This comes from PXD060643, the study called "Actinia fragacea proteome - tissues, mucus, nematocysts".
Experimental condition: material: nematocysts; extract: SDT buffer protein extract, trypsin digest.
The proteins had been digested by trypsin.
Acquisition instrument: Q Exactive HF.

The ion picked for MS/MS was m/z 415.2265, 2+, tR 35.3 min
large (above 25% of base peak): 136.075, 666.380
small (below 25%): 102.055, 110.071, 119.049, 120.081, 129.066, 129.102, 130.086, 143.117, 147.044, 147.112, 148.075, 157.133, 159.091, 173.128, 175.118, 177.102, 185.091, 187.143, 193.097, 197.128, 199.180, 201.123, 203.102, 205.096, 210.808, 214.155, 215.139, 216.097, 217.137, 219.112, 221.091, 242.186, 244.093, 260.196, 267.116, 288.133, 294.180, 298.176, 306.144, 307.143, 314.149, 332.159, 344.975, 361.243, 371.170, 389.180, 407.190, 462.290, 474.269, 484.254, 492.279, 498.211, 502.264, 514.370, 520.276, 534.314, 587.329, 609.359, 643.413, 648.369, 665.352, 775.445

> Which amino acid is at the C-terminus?
The residue is lysine (K).

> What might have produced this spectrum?
* YGFTTLK (confidence 0.99)

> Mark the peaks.
- imm(F), 120.081
- y1-H2O, 129.102
- y1-NH3, 130.086
- imm(Y), 136.075
- y1, 147.112
- GF-CO internal, 177.102
- TT-H2O internal, 185.091
- TL-CO internal, 187.143
- a2, 193.097
- TL-H2O internal, 197.128
- TT internal, 203.102
- GF internal, 205.096
- TL internal, 215.139
- b2, 221.091
- y2-H2O, 242.186
- y2, 260.196
- GFT-H2O internal, 288.133
- GFT internal, 306.144
- y3, 361.243
- GFTT internal, 407.190
- y4, 462.290
- y5, 609.359
- y6-H2O, 648.369
- y6, 666.380

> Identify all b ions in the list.
b2.

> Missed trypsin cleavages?
None.

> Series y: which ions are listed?
y1, y2, y3, y4, y5 and y6.